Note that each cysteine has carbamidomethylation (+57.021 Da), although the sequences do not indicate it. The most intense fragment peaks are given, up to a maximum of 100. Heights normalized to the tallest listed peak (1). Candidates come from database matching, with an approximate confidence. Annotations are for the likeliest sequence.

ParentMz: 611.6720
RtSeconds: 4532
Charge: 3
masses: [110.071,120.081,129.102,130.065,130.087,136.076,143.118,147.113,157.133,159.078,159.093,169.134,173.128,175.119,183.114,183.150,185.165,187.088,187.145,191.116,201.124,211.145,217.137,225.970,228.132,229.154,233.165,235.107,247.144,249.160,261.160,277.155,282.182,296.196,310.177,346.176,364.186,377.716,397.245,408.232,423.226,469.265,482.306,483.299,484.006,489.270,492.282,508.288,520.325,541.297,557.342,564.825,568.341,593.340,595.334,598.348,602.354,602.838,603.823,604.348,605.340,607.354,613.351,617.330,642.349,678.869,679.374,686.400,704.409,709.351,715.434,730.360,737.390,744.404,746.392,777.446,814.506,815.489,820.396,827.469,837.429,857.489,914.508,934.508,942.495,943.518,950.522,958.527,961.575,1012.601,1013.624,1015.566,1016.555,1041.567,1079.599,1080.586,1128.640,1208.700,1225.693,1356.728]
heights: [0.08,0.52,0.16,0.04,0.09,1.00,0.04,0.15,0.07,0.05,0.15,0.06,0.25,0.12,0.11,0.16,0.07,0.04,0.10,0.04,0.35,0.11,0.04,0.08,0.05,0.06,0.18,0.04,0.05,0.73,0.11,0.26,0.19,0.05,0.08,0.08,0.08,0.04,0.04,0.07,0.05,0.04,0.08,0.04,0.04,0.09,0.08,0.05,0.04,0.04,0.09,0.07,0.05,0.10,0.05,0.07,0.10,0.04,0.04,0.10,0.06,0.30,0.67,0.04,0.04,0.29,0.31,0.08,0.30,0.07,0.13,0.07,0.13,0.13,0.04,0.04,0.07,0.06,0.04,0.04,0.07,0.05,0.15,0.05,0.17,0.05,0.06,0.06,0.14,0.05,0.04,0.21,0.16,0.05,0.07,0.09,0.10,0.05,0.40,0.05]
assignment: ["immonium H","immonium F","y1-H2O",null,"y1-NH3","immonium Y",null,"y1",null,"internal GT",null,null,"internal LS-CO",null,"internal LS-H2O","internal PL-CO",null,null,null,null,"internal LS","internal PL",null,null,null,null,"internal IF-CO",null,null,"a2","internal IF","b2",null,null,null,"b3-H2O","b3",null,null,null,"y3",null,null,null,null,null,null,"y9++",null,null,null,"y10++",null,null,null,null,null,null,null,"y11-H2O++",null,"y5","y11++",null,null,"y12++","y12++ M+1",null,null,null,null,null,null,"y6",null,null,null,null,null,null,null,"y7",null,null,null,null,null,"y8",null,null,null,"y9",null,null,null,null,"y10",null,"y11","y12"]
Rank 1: YLSIMPLGTIHAIFEK
Assignment confidence: 0.99
Theoretical neutral mass: 1831.9906 Da | Precursor error: +1.9 ppm | Share of listed intensity explained: 60% | Backbone bonds with an ion: 12 of 15 | Measured neutral mass: 1831.994 Da

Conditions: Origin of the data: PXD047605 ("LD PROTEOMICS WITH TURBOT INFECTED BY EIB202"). This one is from Scophthalmus maximus. Conditions of this sample: material: liver lipid droplets; time: 48 hours post-injection; treatment: PBS injection (control). Protease: trypsin. Acquisition details: instrument Q Exactive HF, fragmentation HCD.